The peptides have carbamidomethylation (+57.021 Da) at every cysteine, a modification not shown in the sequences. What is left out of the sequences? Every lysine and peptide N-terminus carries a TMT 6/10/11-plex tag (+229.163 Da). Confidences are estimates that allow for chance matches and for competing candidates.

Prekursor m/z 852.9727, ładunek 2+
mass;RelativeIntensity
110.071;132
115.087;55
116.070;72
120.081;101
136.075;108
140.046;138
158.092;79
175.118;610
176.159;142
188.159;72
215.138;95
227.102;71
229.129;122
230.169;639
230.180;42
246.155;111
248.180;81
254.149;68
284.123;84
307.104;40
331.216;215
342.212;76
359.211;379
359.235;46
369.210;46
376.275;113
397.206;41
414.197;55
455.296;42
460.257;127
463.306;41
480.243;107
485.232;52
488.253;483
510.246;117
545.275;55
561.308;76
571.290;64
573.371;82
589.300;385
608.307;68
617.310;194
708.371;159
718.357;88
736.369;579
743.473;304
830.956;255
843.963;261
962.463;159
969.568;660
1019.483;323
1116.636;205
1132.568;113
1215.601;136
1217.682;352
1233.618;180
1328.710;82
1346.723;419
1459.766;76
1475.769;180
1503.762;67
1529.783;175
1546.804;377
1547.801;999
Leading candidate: EETFPEGITLLAR
ID confidence: 99%
Not ruled out: none in contention
Modifications: only the fixed ones
Formula: C74[13C]4H126N17[15N]O24
Matched intensity: 63%
Backbone bonds with an ion: 11 of 12
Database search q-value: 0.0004
Protein: Maestro heat-like repeat-containing protein family member 1 (NEMVEDRAFT_v1g89449, A7RPZ1)
Species: Nematostella vectensis
Order not fixed by the main ion series: P5-E6
Peak assignments: 175.12 y(1) | 246.16 y(2) | 359.24 y(3) | 573.37 y(5) | 743.47 y(7) | 969.57 y(9) | 1116.64 y(10) | 1217.68 y(11) | 359.21 b(1) | 488.25 b(2) | 589.30 b(3) | 736.37 b(4) | 962.46 b(6) | 1019.48 b(7) | 1132.57 b(8) | 1233.62 b(9) | 158.09 y(1)-NH3 | 229.13 y(2)-NH3 | 342.21 y(3)-NH3 | 455.30 y(4)-NH3 | 571.29 b(3)-H2O | 718.36 b(4)-H2O | 1215.60 b(9)-H2O | 331.22 a(1) | 460.26 a(2) | 561.31 a(3) | 708.37 a(4) | 843.96 p-H2O^2 | 215.14 internal IT | 227.10 internal PE | 284.12 internal PEG | 397.21 internal PEGI | 120.08 Imm-F | 230.17 intact tag

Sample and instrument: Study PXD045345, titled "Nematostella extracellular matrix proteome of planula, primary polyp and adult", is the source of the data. Source organism: Nematostella vectensis. Sample details: material: decellularized mesoglea (extracellular matrix). Protease for the digest: trypsin. The data come from Q Exactive.